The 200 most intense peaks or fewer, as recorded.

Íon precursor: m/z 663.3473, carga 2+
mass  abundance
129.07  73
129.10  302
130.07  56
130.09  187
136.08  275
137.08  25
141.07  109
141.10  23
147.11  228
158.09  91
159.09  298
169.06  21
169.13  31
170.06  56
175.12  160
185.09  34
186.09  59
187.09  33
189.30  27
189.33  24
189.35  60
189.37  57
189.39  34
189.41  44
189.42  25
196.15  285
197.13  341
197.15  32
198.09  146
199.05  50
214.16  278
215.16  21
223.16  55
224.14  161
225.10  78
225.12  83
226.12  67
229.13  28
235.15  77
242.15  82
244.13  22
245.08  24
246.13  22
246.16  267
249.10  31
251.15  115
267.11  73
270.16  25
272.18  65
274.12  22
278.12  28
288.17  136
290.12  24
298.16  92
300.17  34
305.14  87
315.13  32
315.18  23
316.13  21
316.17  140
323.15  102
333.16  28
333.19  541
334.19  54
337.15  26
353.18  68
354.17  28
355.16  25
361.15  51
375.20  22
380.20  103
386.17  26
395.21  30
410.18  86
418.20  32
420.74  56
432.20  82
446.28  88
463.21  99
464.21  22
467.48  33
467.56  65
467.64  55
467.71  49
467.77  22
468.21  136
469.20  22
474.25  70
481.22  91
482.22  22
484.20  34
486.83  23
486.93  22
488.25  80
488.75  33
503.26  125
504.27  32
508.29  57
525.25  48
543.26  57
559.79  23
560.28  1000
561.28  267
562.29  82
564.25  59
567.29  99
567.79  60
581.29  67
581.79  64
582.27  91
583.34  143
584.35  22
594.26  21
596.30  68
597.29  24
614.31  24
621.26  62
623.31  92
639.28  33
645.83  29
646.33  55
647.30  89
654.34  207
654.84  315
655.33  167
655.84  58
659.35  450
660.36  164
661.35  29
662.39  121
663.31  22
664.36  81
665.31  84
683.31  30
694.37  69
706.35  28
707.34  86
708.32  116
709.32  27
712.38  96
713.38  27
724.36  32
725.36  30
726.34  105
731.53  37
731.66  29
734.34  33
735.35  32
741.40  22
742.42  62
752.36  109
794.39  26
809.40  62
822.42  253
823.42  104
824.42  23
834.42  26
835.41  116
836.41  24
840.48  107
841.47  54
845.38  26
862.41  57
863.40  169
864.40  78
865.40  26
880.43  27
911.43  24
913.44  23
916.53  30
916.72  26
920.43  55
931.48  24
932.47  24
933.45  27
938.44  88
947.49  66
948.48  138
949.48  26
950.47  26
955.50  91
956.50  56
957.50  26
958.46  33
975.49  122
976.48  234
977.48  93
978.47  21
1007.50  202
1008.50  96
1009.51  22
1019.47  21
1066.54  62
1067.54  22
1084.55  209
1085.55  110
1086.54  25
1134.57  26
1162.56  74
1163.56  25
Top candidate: QLEN(+0.98)KEHLWK (0.99)
Mods: deamidation on N4
Calculated monoisotopic mass: 1324.6776 Da
Error: +1.9 ppm
Backbone bonds with an ion: 8 of 9
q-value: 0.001
Protein's organism: Homo sapiens
Observed mass: 1324.680 Da
Interpreted peaks: [(147.11, "y1"), (333.19, "y2"), (446.28, "y3"), (583.34, "y4"), (712.38, "y5"), (840.48, "y6"), (420.74, "y6++"), (955.50, "y7"), (1084.55, "y8"), (242.15, "b2"), (614.31, "b5"), (880.43, "b7"), (129.10, "y1-H2O"), (130.09, "y1-NH3"), (315.18, "y2-H2O"), (316.17, "y2-NH3"), (694.37, "y5-H2O"), (1066.54, "y8-H2O"), (224.14, "b2-H2O"), (225.12, "b2-NH3"), (353.18, "b3-H2O"), (354.17, "b3-NH3"), (468.21, "b4-H2O"), (596.30, "b5-H2O"), (597.29, "b5-NH3"), (726.34, "b6-NH3"), (862.41, "b7-H2O"), (863.40, "b7-NH3"), (432.20, "b7-NH3++"), (975.49, "b8-H2O"), (976.48, "b8-NH3"), (488.25, "b8-H2O++"), (1162.56, "b9-NH3"), (581.29, "b9-H2O++"), (214.16, "a2"), (654.34, "prec-H2O++"), (654.84, "prec-NH3++"), (380.20, "internal EHL"), (395.21, "internal KEH"), (508.29, "internal KEHL"), (159.09, "immonium W"), (215.16, "a2 13C"), (334.19, "y2 13C"), (488.75, "b8-H2O++ 13C"), (581.79, "b9-H2O++ 13C"), (584.35, "y4 13C"), (713.38, "y5 13C"), (864.40, "b7-NH3 13C"), (865.40, "b7-NH3 13C2"), (956.50, "y7 13C"), (957.50, "y7 13C2"), (977.48, "b8-NH3 13C"), (978.47, "b8-NH3 13C2"), (1067.54, "y8-H2O 13C"), (1085.55, "y8 13C"), (1163.56, "b9-NH3 13C")]

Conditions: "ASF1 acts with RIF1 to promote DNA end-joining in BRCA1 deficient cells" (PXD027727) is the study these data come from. Sample organism: Homo sapiens. Sample conditions: strain: HEK293T; material: cells; genotype: SFB tag knock-in at endogenous RIF1 N-terminus; treatment: bait: SFB-RIF1; extract: chromatin fraction, tandem affinity purification. Digest: trypsin. MS/MS on Q Exactive HF, fragmentation by HCD.